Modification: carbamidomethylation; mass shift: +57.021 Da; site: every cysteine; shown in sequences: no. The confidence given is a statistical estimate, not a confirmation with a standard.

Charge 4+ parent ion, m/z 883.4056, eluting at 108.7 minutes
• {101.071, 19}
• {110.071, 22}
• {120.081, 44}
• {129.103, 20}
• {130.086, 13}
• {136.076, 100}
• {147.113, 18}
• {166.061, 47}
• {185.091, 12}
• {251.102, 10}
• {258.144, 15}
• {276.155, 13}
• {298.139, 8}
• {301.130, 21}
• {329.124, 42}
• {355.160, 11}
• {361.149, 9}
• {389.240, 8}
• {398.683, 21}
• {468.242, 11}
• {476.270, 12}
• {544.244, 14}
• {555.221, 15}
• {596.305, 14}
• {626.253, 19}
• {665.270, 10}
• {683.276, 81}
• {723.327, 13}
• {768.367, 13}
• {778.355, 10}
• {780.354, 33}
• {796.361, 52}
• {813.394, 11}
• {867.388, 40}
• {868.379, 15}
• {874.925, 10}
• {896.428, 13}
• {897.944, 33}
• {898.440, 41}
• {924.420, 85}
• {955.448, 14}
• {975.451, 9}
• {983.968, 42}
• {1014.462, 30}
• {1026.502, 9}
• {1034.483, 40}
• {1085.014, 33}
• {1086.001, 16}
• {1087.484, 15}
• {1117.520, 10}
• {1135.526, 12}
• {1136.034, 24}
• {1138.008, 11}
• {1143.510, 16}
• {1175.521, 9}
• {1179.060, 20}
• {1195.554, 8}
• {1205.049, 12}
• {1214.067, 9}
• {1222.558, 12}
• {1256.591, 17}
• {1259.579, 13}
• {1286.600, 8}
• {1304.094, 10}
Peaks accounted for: 147.113 = y1+ +K; 276.155 = y2+ +E; 389.240 = y3+ +L; 476.270 = y4+ +S; 723.327 = y6+ +SC; 780.354 = y7+ +G; 867.388 = y8+ +S; 1014.462 = y9+ +F; 1143.510 = y10+ +E; 1256.591 = y11+ +I; 897.944 = y16++; 955.448 = y17++ +D; 983.968 = y18++ +G; 1034.483 = y19++ +T; 1085.014 = y20++ +T; 1135.526 = y21++ +T; 1179.060 = y22++ +S; 1222.558 = y23++ +S; 1304.094 = y24++ +Y; 166.061 = b1+ +(fo)-H; 329.124 = b2+ +Y; 555.221 = b4+ +PE; 626.253 = b5+ +A; 683.276 = b6+ +G; 796.361 = b7+ +I; 398.683 = b7++; 924.420 = b8+ +Q; 1087.484 = b9+ +Y; 544.244 = b9++; 1138.008 = b21++; 129.103 = y1-H2O+; 130.086 = y1-NH3+; 258.144 = y2-H2O+; 1214.067 = y23-NH3++; 665.270 = b6-H2O+; 778.355 = b7-H2O+; 301.130 = a2+; 768.367 = a7+; 896.428 = a8+; 251.102 = YS internal; 298.139 = PEA internal; 355.160 = PEAG internal; 468.242 = PEAGI internal; 596.305 = PEAGIQ internal; 101.071 = Q immonium; 110.071 = H immonium; 120.081 = F immonium; 136.076 = Y immonium; 898.440 = y16++ M+1; 1136.034 = y21++ M+1
Proposed peptide: (fo)-HYPEAGIQYSSTTTGDGRPLDIEFSGSCSLEK - 85%; or something else - 15%
Modifications: formylation on the N-terminus | Precursor mass error: -0.3 ppm | Bond coverage: 25 of 31 | Species: Mus musculus | Measured neutral mass: 3529.593 Da | Residues whose order the peaks leave open: P3-E4, G17-D21, S27-C28

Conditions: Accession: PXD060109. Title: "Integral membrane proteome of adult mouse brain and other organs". Organism: Mus musculus. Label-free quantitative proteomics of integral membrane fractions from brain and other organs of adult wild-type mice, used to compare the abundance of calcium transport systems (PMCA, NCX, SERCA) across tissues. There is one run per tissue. The sample: genotype: wild type; material: heart; extract: integral membrane fraction (carbonate-extracted); time: adult. Peptides were produced with trypsin as the protease.